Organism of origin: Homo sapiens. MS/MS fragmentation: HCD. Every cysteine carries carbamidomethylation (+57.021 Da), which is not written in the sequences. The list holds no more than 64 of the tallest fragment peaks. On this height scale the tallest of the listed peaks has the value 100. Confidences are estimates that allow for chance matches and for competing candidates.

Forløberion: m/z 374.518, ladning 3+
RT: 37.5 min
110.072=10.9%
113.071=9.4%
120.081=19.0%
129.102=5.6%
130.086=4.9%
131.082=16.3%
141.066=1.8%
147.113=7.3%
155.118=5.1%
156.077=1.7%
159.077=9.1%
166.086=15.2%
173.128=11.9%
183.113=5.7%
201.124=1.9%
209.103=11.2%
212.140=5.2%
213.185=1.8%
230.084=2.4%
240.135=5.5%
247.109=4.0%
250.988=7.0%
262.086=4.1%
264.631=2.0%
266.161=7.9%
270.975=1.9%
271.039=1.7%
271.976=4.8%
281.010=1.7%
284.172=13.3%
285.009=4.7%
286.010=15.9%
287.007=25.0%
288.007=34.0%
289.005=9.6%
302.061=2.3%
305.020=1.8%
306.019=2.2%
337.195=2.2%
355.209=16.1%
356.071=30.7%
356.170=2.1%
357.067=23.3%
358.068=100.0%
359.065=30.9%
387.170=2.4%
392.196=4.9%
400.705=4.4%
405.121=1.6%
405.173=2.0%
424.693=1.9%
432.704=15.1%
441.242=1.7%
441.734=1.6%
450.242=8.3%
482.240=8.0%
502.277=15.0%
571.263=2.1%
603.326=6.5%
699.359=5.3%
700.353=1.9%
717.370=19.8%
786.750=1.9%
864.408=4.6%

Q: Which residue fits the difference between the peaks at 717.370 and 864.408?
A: The step is 147.038; methionine (M) with oxidation has residue mass 147.035 and matches it.

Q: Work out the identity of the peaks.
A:
mz,ion
147.11,y1
284.17,y2
355.21,y3
502.28,y4
603.33,y5
717.37,y6
864.41,y7
432.70,y7 2+
482.24,y8 2+
159.08,b2
129.10,y1-H2O
130.09,y1-NH3
266.16,y2-H2O
699.36,y6-H2O
400.71,y7-CH4SO 2+
450.24,y8-CH4SO 2+
141.07,b2-H2O
240.14,b3-H2O
387.17,b4-H2O
131.08,a2
356.17,int. FAH
110.07,immonium H
120.08,immonium F

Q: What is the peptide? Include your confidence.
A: GTVM(+15.99)NTFAHK, 0.99

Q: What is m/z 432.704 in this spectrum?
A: mz=432.704; ion=y7 2+; description=the last 7 residues (MNTFAHK), charge 2+